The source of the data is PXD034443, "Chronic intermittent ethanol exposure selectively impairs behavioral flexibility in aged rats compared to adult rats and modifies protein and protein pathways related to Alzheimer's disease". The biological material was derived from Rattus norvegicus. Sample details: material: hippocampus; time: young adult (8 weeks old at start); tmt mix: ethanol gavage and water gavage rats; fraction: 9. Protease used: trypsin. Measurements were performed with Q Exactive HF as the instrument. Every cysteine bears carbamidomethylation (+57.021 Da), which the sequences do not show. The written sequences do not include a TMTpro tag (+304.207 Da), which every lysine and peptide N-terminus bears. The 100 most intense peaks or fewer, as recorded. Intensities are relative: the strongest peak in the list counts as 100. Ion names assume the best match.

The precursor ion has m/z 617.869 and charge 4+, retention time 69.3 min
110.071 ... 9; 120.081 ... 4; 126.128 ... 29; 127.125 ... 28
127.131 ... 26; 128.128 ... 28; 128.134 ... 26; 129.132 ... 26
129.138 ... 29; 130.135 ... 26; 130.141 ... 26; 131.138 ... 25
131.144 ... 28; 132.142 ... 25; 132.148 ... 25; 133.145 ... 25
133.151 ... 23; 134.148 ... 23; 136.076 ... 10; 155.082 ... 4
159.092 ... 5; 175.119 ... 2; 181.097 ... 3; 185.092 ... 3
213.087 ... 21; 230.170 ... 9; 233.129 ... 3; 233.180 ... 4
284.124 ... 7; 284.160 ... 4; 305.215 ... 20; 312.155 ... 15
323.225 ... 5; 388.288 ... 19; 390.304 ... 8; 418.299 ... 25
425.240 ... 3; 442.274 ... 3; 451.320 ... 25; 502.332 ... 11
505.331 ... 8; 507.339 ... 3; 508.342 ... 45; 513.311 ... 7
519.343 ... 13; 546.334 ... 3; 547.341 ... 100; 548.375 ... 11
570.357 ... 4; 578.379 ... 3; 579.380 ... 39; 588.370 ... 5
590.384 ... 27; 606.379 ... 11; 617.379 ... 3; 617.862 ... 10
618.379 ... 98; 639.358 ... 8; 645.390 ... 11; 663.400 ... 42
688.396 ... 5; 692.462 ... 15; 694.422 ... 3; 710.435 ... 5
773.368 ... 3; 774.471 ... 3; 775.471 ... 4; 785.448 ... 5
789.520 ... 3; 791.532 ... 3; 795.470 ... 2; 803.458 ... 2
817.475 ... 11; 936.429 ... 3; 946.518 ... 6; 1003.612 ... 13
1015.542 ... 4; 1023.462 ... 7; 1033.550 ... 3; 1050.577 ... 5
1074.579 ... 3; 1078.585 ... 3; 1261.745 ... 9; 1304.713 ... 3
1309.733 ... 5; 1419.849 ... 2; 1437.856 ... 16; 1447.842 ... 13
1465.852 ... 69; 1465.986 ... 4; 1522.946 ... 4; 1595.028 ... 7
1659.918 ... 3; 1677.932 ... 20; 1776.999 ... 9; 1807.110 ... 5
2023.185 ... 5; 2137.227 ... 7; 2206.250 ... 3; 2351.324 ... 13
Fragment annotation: 451.320 y1+ +K, 508.342 y2+ +G, 579.380 y3+ +A, 692.462 y4+ +L, 791.532 y5+ +V, 1003.612 y7+ +PD, 1522.946 y9+ +SK, 418.299 b1+ +L, 505.331 b2+ +S, 606.379 b3+ +T, 663.400 b4+ +G, 817.475 b6+ +PG, 946.518 b7+ +E, 1033.550 b8+ +S, 1465.852 b9+ +K, 1677.932 b11+ +PD, 1776.999 b12+ +V, 588.370 b3-H2O+, 645.390 b4-H2O+, 1015.542 b8-H2O+, 1447.842 b9-H2O+, 1659.918 b11-H2O+, 390.304 a1+, 578.379 a3+, 1437.856 a9+, 155.082 internal GP, 185.092 internal PD-CO, 213.087 internal PD, 284.124 internal PGE, 312.155 internal PDV, 425.240 internal PDVL, 803.458 internal PGESK, 305.215 intact tag, 126.128 reporter ion, 127.125 reporter ion, 127.131 reporter ion, 128.128 reporter ion, 128.134 reporter ion, 129.132 reporter ion, 129.138 reporter ion, 130.135 reporter ion, 130.141 reporter ion, 131.138 reporter ion, 131.144 reporter ion, 132.142 reporter ion, 132.148 reporter ion, 133.145 reporter ion, 133.151 reporter ion, 134.148 reporter ion
Peptide call: LSTGPGESKPDVLAGK 0.99
Chemical formula: C91[13C]21H189N21[15N]6O33
Intensity explained: 65%
Backbone bonds with an ion: 13 of 15
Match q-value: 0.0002
Stretches of unproven order: P5-G6, P10-D11